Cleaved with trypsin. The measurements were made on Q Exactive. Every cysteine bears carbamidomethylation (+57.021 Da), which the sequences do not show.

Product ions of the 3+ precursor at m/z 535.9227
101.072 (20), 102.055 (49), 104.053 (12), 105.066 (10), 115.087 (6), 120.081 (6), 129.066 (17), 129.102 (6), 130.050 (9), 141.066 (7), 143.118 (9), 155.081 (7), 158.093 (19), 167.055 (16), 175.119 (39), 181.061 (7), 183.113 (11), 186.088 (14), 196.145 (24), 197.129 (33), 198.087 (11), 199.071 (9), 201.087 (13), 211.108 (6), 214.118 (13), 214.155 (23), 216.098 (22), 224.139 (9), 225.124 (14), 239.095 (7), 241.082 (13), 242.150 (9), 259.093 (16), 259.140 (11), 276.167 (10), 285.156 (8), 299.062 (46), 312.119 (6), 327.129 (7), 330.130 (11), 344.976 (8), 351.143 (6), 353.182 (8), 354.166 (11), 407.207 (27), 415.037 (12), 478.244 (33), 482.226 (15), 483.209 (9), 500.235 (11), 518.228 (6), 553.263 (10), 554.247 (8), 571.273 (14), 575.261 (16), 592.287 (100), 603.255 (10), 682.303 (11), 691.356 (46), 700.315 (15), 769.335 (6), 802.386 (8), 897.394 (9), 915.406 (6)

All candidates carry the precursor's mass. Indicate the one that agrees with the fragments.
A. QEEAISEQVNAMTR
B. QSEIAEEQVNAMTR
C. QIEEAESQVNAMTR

Answer: C, QIEEAESQVNAMTR.

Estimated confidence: very strong, 99%
Fragment matches:
mz,ion
175.119,y1
276.167,y2
407.207,y3
478.244,y4
592.287,y5
691.356,y6
242.150,b2
500.235,b4
571.273,b5
700.315,b6
915.406,b8
158.093,y1-NH3
259.140,y2-NH3
575.261,y5-NH3
802.386,y7-NH3
224.139,b2-H2O
225.124,b2-NH3
353.182,b3-H2O
354.166,b3-NH3
482.226,b4-H2O
483.209,b4-NH3
553.263,b5-H2O
554.247,b5-NH3
682.303,b6-H2O
769.335,b7-H2O
897.394,b8-H2O
101.072,a1
214.155,a2
186.088,int(NA)
198.087,int(SQ-H2O)
201.087,int(EA)
214.118,int(VN)
216.098,int(SQ)
241.082,int(EE-H2O)
259.093,int(EE)
285.156,int(VNA)
312.119,int(EEA-H2O)
330.130,int(EEA)
102.055,imm. E
104.053,imm. M